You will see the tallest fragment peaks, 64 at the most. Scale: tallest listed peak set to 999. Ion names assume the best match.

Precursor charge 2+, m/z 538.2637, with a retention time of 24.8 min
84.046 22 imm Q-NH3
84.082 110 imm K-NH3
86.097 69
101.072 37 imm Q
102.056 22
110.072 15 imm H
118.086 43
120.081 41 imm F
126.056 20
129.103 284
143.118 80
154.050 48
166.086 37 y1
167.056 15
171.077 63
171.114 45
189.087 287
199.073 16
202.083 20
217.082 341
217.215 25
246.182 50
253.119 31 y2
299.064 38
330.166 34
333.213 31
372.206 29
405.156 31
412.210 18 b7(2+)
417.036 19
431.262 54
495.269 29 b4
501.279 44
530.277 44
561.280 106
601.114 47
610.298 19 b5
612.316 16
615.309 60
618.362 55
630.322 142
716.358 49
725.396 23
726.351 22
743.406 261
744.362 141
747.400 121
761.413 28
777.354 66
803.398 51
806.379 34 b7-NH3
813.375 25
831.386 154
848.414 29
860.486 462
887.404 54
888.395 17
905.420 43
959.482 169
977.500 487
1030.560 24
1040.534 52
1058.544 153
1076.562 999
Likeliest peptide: KTQHDVNSF
Chance of being right: 90%
Close rivals: n/a
Modifications: none | Precursor error: +3.2 ppm | Matched intensity: 7% | Backbone bonds with an ion: 4 of 8 | Protein: Nuclear RNA export factor 1 (NXF1, Q9UBU9) | Protein's organism: Homo sapiens | Neutral mass: 1074.513 Da | Order not fixed by the main ion series: K1-H4, V6-N7
Probable second peptide in the scan: SELERESKV/2 at m/z 538.78, with y1 118.086, b2 217.082, y2 246.182, b3 330.166, y3 333.213, b5 615.309, y5 618.362, y6 747.400, b7 831.386, y7 860.486, b8 959.482

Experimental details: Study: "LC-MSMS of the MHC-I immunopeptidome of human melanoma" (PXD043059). The biological source of the sample is Homo sapiens. Sample conditions: extract: MHC class I immunoprecipitated peptides. Enzyme: none (no digestion step). The data come from orbitrap.